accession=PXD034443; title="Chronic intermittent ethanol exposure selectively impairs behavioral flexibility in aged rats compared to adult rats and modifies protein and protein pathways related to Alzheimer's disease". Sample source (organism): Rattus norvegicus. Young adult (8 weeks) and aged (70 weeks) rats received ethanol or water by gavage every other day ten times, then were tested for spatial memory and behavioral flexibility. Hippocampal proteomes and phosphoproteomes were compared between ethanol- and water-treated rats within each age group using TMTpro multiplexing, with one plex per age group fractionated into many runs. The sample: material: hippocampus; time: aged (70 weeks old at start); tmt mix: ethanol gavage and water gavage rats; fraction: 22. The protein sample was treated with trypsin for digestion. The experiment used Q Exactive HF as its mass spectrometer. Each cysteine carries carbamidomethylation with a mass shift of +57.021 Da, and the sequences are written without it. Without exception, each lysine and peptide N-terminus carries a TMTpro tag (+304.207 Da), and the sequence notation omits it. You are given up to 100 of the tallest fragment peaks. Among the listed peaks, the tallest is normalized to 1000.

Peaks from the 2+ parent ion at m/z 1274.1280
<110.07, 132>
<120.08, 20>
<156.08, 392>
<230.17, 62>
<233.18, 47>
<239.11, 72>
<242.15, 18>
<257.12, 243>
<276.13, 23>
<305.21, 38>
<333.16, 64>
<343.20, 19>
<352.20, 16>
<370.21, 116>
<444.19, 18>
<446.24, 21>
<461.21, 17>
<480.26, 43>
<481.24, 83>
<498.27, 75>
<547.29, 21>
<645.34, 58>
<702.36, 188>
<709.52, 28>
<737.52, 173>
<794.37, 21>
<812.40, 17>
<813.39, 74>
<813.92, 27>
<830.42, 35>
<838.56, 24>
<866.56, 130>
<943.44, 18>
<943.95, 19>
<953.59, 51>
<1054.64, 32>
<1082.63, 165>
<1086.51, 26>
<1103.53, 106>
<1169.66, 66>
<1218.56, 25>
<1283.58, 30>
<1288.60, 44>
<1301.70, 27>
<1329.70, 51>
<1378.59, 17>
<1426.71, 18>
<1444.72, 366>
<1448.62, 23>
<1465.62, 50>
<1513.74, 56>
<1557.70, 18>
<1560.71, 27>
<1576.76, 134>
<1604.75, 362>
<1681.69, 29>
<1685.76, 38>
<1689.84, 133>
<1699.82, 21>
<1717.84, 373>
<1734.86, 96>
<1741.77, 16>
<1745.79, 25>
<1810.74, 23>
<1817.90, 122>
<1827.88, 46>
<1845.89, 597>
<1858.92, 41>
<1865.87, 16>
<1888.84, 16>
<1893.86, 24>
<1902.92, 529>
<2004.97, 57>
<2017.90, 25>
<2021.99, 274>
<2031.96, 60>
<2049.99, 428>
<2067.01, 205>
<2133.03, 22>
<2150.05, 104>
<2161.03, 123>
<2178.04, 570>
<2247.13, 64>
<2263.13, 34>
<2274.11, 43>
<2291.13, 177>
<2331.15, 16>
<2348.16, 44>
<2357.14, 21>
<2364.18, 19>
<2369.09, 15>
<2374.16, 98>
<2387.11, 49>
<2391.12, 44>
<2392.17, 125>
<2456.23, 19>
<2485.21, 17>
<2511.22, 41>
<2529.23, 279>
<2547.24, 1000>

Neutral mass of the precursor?
2546.241 Da; that is (m/z − 1.00728) times 2.

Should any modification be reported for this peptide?
No, none.

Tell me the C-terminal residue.
Histidine [H].

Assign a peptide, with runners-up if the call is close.
KESESCDCLQGFQLTH (very high)

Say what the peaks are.
156.08 y1 +H
257.12 y2 +T
370.21 y3 +L
498.27 y4 +Q
645.34 y5 +F
702.36 y6 +G
830.42 y7 +Q
1103.53 y9 +CL
1218.56 y10 +D
1378.59 y11 +C
1465.62 y12 +S
1681.69 y14 +SE
1810.74 y15 +E
737.52 b1 +K
866.56 b2 +E
953.59 b3 +S
1082.63 b4 +E
1169.66 b5 +S
1329.70 b6 +C
1444.72 b7 +D
1604.75 b8 +C
1717.84 b9 +L
1845.89 b10 +Q
1902.92 b11 +G
2049.99 b12 +F
2178.04 b13 +Q
2291.13 b14 +L
2392.17 b15 +T
239.11 y2-H2O
352.20 y3-H2O
480.26 y4-H2O
481.24 y4-NH3
812.40 y7-H2O
813.39 y7-NH3
1086.51 y9-NH3
1426.71 b7-H2O
794.37 b8-NH3++
1699.82 b9-H2O
1827.88 b10-H2O
2031.96 b12-H2O
2161.03 b13-NH3
2274.11 b14-NH3
2374.16 b15-H2O
709.52 a1
838.56 a2
1054.64 a4
1301.70 a6
1576.76 a8
1689.84 a9
1817.90 a10
2021.99 a12
2150.05 a13
2263.13 a14
2364.18 a15
2547.24 precursor
242.15 internal-LQ
276.13 internal-FQ
333.16 internal-QGF
343.20 internal-QLT
446.24 internal-LQGF
461.21 internal-QGFQ
110.07 imm(H)
120.08 imm(F)
305.21 cleaved tag

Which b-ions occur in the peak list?
b1, b2, b3, b4, b5, b6, b7, b8, b9, b10, b11, b12, b13, b14 and b15.